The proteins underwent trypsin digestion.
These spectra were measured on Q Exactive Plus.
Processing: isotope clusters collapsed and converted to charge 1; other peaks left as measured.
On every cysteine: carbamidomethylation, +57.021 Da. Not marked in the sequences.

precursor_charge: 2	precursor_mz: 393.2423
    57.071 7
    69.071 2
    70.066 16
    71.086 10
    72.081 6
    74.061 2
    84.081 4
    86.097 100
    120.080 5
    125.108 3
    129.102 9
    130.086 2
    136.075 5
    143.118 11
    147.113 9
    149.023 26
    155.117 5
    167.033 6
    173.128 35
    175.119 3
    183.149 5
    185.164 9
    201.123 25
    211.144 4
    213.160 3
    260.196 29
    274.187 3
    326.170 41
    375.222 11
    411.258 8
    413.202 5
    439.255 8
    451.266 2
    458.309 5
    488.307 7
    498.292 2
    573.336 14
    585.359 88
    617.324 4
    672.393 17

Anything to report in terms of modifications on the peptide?
No, nothing to report.

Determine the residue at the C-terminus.
Lysine, i.e. K.

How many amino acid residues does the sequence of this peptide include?
Peptide length = 7 residues.

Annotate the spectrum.
mz,ion
147.113,y1
260.196,y2
375.222,y3
488.307,y4
585.359,y5
672.393,y6
201.123,b2
411.258,b4
129.102,y1-H2O
130.086,y1-NH3
173.128,a2
183.149,internal-PI-CO
211.144,internal-PI
326.170,internal-PID
413.202,internal-SPID
439.255,internal-PIDI
70.066,imm(P)
84.081,imm(K-NH3)
86.097,imm(L/I)

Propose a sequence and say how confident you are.
LSPIDIK (almost certain)

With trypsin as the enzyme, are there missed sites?
No site was missed.